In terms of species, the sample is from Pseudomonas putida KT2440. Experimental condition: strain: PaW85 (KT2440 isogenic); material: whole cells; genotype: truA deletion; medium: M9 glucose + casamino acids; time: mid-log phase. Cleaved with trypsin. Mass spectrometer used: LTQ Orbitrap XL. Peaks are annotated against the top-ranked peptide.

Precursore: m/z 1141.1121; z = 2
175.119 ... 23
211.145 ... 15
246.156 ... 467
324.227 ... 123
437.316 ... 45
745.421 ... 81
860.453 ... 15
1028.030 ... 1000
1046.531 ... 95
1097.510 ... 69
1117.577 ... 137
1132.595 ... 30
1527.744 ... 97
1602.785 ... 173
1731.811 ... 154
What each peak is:
175.119 y1 +R
246.156 y2 +A
745.421 y7
860.453 y8 +D
1046.531 y9 +W
1117.577 y10 +A
1602.785 y15
1731.811 y16 +E
1028.030 y19 2+ +PLL
324.227 b3 +LLP
437.316 b4 +L
1527.744 y14-H2O
1132.595 precursor-NH3 2+
211.145 int(LP)
ID: LLPLLEGGENKAWDTLVADAR
Estimated confidence: confident
Elemental formula: C102H165N27O32; Calculated monoisotopic mass: 2280.2114 Da; Error: -0.8 ppm; Share of listed intensity explained: 97%; Bonds covered: 11 of 20; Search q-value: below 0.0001; Protein: RNA polymerase-associated protein RapA (rapA, Q88NR0); Organism: Pseudomonas putida; Stretches of unproven order: G7-K11, T15-D19